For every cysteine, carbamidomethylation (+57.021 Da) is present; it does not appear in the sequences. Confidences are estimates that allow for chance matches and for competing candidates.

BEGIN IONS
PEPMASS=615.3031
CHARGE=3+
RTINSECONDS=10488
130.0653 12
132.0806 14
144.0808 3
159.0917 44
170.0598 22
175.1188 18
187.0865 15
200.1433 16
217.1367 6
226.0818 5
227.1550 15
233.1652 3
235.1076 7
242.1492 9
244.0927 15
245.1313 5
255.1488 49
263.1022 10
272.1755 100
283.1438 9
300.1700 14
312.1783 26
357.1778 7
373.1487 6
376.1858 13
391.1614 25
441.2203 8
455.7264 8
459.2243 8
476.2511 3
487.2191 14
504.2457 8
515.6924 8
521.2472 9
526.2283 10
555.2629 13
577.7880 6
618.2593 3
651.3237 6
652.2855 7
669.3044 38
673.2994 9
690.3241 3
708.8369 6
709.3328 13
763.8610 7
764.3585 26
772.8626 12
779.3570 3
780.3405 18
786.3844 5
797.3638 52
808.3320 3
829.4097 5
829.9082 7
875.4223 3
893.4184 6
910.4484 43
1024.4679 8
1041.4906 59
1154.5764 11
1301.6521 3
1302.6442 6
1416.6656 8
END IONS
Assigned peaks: 175.1188 is y(1) +R, 312.1783 is y(2) +H, 441.2203 is y(3) +E, 555.2629 is y(4) +N, 669.3044 is y(5) +N, 797.3638 is y(6) +Q, 910.4484 is y(7) +L, 455.7264 is y(7)++, 1041.4906 is y(8) +M, 521.2472 is y(8)++, 1154.5764 is y(9) +I, 577.7880 is y(9)++, 1301.6521 is y(10) +F, 651.3237 is y(10)++, 1416.6656 is y(11) +D, 708.8369 is y(11)++, 772.8626 is y(12)++ +Q, 829.4097 is y(13)++ +I, 300.1700 is b(2) +WI, 690.3241 is b(5) +QDF, 652.2855 is y(5)-NH3, 779.3570 is y(6)-H2O, 780.3405 is y(6)-NH3, 893.4184 is y(7)-NH3, 1024.4679 is y(8)-NH3, 763.8610 is y(12)-H2O++, 764.3585 is y(12)-NH3++, 526.2283 is b(4)-NH3, 673.2994 is b(5)-NH3, 786.3844 is b(6)-NH3, 272.1755 is a(2), 217.1367 is int IM-CO, 235.1076 is int DF-CO, 242.1492 is int IQ, 244.0927 is int QD, 245.1313 is int IM, 263.1022 is int DF, 357.1778 is int IQD, 376.1858 is int DFI, 391.1614 is int QDF, 504.2457 is int IQDF, 159.0917 is imm W, 829.9082 is y(13)++ isotope
Shortlist:
#1 WIQDFIMLQNNEHR - high, 99%
PTMs: none
Formula: C82H122N24O23S
Precursor mass error: +2.1 ppm
Share of listed intensity explained: 75%
Source protein: Cathepsin W (CTSW, P56202)
Protein positions: 236-249
Organism: Homo sapiens
Precursor neutral mass: 1842.887 Da
Residues the ladder does not order: none

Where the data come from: Taxonomy: Homo sapiens. Sample conditions: material: peripheral blood mononuclear cell nuclear extract; treatment: none (nuclear proteome); extract: nuclear extract, FASP digest; method: label-free, SAX fractionation; fraction: SAX pH 5. Which fragmentation method? HCD.